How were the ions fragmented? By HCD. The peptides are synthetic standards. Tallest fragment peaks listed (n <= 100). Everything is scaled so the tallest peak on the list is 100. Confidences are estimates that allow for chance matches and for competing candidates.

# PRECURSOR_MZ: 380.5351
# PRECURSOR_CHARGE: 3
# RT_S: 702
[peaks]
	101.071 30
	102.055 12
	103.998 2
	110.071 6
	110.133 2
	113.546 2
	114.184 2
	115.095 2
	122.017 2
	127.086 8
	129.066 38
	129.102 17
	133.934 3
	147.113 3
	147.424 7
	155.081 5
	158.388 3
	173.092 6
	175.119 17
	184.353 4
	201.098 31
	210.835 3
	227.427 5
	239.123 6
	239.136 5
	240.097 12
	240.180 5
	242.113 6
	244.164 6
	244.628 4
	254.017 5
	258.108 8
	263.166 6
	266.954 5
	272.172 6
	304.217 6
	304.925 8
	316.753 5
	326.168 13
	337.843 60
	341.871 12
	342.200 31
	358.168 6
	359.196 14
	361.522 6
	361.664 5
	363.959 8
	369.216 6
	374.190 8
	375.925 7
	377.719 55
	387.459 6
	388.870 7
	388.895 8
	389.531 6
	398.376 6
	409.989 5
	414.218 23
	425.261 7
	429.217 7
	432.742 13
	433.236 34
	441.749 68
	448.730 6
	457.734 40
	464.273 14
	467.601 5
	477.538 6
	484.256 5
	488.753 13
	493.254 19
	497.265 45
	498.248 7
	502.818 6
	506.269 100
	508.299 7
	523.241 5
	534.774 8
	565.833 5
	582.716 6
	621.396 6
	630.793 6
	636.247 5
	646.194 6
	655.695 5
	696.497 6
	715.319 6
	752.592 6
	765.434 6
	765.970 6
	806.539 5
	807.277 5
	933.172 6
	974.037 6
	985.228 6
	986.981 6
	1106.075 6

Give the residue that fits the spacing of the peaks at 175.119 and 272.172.
A difference of 97.053 is observed; it matches proline (P), residue mass 97.053.

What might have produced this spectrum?
GAEQAGTPRPR, probability 99%

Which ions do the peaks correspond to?
101.07 a2 | 102.06 Imm-E | 129.07 b2 | 175.12 y1 | 240.10 b3-H2O | 258.11 b3 | 263.17 y4^2 | 272.17 y2 | 342.20 y6^2 | 377.72 y7^2 | 432.74 y8-H2O^2 | 433.24 y8-NH3^2 | 441.75 y8^2 | 497.27 y9-H2O^2 | 506.27 y9^2 | 508.30 y4-NH3

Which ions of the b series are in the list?
b2 and b3.